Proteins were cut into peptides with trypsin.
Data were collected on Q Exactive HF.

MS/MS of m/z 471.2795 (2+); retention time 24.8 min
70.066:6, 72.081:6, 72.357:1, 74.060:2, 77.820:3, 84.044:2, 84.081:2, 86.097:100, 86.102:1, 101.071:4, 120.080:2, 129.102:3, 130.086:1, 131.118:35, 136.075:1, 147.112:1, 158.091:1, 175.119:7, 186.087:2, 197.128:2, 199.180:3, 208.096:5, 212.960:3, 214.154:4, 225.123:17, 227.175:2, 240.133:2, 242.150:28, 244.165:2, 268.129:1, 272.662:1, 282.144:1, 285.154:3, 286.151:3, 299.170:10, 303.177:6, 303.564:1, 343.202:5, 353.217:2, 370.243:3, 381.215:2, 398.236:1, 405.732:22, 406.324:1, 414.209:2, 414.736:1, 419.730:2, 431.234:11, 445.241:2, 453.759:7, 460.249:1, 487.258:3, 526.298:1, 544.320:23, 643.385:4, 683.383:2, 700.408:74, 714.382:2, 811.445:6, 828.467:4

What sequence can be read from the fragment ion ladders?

In neutral form, the 2+ precursor at m/z 471.2795 has a mass of 940.544 Da.

y series, read from the C-terminus, beginning at water plus a proton (19.018):
y1 175.119: +156.101 = R
y2 303.177: +128.058 = Q
y3 431.234: +128.057 = Q
y4 544.320: +113.086 = L/I
y5 643.385: +99.065 = V
y6 700.408: +57.023 = G
y7 828.467: +128.059 = Q
Mass difference, last y ion to MH+: 113.08 = L/I

b ions in order from the N-terminus, measured from a proton (1.007):
b2 242.150: +241.143 = a gap that may be L/I + Q (this step gives no order)
b3 299.170: +57.020 = G
b4 398.236: +99.066 = V

Spectrum assigned to LQGVLQQR (calc. 940.545 Da). The mass differences alone cannot distinguish L from I.

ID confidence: 99%
Peak labels: 72.081: immonium V | 84.044: immonium Q-NH3 | 86.097: immonium L/I | 101.071: immonium Q | 158.091: y1-NH3+ | 175.119: y1+ | 186.087: int(QG) | 214.154: a2+ | 225.123: b2-NH3+ | 242.150: b2+ | 272.662: y4++ | 282.144: b3-NH3+ | 285.154: int(QGV) | 286.151: y2-NH3+ | 299.170: b3+ | 303.177: y2+ | 370.243: a4+ | 381.215: b4-NH3+ | 398.236: b4+ | 414.209: y3-NH3+ | 414.736: y7++ | 431.234: y3+ | 544.320: y4+ | 643.385: y5+ | 683.383: y6-NH3+ | 700.408: y6+ | 811.445: y7-NH3+ | 828.467: y7+